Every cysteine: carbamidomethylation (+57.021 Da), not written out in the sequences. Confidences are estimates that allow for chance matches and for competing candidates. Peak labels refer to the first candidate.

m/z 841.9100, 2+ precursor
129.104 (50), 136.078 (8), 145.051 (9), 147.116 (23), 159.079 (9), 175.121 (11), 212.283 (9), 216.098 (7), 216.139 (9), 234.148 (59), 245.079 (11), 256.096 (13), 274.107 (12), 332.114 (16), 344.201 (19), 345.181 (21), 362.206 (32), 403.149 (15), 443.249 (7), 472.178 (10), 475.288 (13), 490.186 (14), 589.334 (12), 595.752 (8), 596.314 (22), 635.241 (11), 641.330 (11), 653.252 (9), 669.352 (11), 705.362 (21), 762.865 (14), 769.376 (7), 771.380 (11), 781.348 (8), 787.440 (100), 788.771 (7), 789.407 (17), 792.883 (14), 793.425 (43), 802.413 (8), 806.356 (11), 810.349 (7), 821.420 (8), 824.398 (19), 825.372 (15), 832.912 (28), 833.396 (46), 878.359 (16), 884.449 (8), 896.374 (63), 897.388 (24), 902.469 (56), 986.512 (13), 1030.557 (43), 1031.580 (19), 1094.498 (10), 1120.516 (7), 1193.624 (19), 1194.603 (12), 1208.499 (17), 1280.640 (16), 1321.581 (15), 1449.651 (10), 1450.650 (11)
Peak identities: [(787.440, "y7"), (896.374, "b8"), (234.148, "y2"), (902.469, "y8"), (129.104, "y1-H2O"), (833.396, "p-NH3++"), (1030.557, "y9"), (362.206, "y3"), (832.912, "p-H2O++"), (147.116, "y1"), (345.181, "y3-NH3"), (705.362, "y12++"), (1193.624, "y10"), (344.201, "y3-H2O"), (1208.499, "b11"), (332.114, "int(SDE)"), (1280.640, "y11"), (878.359, "b8-H2O"), (403.149, "b4"), (1321.581, "b12"), (762.865, "y13++"), (490.186, "b5"), (256.096, "b3-H2O"), (475.288, "y4"), (589.334, "y5"), (274.107, "b3"), (635.241, "b6-H2O"), (1450.650, "b13 M+1"), (641.330, "int(PTNIQS)"), (245.079, "int(DE)"), (1449.651, "b13"), (472.178, "b5-H2O"), (216.139, "y2-H2O"), (159.079, "b2"), (653.252, "b6"), (136.078, "imm(Y)"), (884.449, "y8-H2O"), (595.752, "b11-H2O++"), (781.348, "b7")]
Leading candidate: ASDESYKDPTNIQSK
Chance of being right: 0.99
Formula: C70H111N19O29
Theoretical neutral mass: 1681.7795 Da
Mass error: +15.4 ppm
Backbone bonds with an ion: 12 of 14
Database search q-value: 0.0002
Protein match: Spectrin alpha chain, non-erythrocytic 1 (SPTAN1, Q13813)
Taxon: Homo sapiens
Neutral mass: 1681.805 Da

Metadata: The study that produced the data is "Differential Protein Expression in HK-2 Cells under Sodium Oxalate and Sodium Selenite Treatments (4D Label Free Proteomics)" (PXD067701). Sample: Homo sapiens. Recorded for this sample: strain: HK-2; material: cells. Proteins were subjected to digestion with trypsin. Acquisition: HCD on Q Exactive.